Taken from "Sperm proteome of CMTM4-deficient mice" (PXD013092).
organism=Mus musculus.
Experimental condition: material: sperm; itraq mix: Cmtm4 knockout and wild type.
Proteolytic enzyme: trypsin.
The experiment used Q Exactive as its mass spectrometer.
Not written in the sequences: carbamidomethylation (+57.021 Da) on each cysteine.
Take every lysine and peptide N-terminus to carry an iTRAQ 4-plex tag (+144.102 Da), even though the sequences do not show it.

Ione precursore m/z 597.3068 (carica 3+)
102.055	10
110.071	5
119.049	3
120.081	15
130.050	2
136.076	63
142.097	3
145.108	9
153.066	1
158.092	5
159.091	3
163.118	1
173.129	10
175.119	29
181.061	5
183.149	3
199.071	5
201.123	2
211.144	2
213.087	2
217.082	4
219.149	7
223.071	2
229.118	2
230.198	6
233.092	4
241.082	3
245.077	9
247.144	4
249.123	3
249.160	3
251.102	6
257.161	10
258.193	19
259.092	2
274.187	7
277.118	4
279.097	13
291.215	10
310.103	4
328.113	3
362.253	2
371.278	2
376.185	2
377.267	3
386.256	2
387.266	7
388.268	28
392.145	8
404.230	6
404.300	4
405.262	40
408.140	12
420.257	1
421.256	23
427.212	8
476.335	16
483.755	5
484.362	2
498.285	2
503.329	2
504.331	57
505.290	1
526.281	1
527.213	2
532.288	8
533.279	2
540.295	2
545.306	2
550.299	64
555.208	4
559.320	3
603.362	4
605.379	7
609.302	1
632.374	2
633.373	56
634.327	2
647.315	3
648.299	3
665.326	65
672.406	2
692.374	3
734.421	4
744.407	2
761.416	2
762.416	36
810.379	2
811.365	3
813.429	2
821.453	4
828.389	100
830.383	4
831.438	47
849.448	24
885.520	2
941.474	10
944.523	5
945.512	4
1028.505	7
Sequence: LFVEESIYDEFVR
Estimated probability: 99%
Mods: only the fixed ones
Molecular formula: C81[13C]3H124N17[15N]O25
Calculated mass: 1788.9056 Da
Mass error: -3.9 ppm
Matched intensity: 84%
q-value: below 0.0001
From protein: Aldehyde dehydrogenase, cytosolic 1 (Aldh1a7, O35945)
Precursor neutral mass: 1788.899 Da
Explained peaks:
- y6, 828.39
- y5, 665.33
- y4, 550.30
- Imm-Y, 136.08
- b3, 504.33
- b4, 633.37
- b6-H2O, 831.44
- b2, 405.26
- b5, 762.42
- y1, 175.12
- b6, 849.45
- y3, 421.26
- b1, 258.19
- a3, 476.34
- Imm-F, 120.08
- internal YD, 279.10
- internal YDE, 408.14
- y7, 941.47
- internal SI-CO, 173.13
- Imm-E, 102.06
- y2-NH3, 257.16
- cleaved tag, 145.11
- internal DE, 245.08
- internal DEF, 392.15
- y4-H2O, 532.29
- y2, 274.19
- y8, 1028.51
- a4, 605.38
- internal FV-CO, 219.15
- internal YD-CO, 251.10
- y3-NH3, 404.23
- a1, 230.20
- y1-NH3, 158.09
- b7-H2O, 944.52
- internal ES-H2O, 199.07
- internal YDEF, 555.21
- a6, 821.45
- internal FV, 247.14
- a5, 734.42
- internal EF, 277.12
- internal ES, 217.08
- internal EE-H2O, 241.08
- y6-NH3, 811.37
- internal EF-CO, 249.12
- y5-NH3, 648.30
- a2, 377.27
- y5-H2O, 647.32
- y6-H2O, 810.38
- internal SI, 201.12
- internal EE, 259.09
- internal VE, 229.12
- b5-H2O, 744.41
- internal FVE, 376.19